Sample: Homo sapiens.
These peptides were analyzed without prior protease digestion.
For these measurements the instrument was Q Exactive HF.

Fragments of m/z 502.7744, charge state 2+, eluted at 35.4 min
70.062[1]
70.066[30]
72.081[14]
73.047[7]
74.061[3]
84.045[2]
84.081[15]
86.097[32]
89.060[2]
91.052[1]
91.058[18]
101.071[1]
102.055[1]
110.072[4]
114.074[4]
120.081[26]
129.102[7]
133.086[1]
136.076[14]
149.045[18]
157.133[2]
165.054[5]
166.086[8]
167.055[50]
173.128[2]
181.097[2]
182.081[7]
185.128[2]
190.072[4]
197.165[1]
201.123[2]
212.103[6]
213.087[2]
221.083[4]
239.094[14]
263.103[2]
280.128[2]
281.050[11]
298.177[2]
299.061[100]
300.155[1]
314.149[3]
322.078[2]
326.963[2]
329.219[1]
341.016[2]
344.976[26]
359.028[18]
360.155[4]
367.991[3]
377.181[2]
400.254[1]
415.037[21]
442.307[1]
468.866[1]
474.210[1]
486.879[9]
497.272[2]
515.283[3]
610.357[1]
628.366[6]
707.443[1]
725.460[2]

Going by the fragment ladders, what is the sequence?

The precursor's neutral mass is 1003.534 Da, given m/z 502.7744 and charge 2+.

y-ion series, C-terminus onward, starting at 19.018 (water plus a proton):
y1 166.086: +147.068 = F
y2 280.128: +114.042 = N
y3 377.181: +97.053 = P
Last y ion to whole peptide (MH+): 627.36 = an unresolved gap

b series read N-terminus first; origin at a proton (1.007):
b 329.219: +328.212 = an unresolved gap
b 400.254: +71.035 = A
b 515.283: +115.029 = D
b 628.366: +113.083 = L/I
From the final b ion to the full peptide (MH+, water subtracted): 358.16 = an unresolved gap

From these steps alone: [328.212 Da]ADLPNF. I and L are not distinguished.

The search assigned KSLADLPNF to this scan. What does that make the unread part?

328.212: KSL, 328.211 by calculation
Total: 1003.534 Da calculated, 1003.534 Da from the precursor.

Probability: 0.99
Marked peaks: 70.066 = Imm-P; 84.081 = Imm-K-NH3; 86.097 = Imm-L/I; 120.081 = Imm-F; 166.086 = y1+; 263.103 = y2-NH3+; 280.128 = y2+; 300.155 = int. LAD; 329.219 = b3+; 360.155 = y3-NH3+; 377.181 = y3+; 400.254 = b4+; 497.272 = b5-H2O+; 515.283 = b5+; 610.357 = b6-H2O+; 628.366 = b6+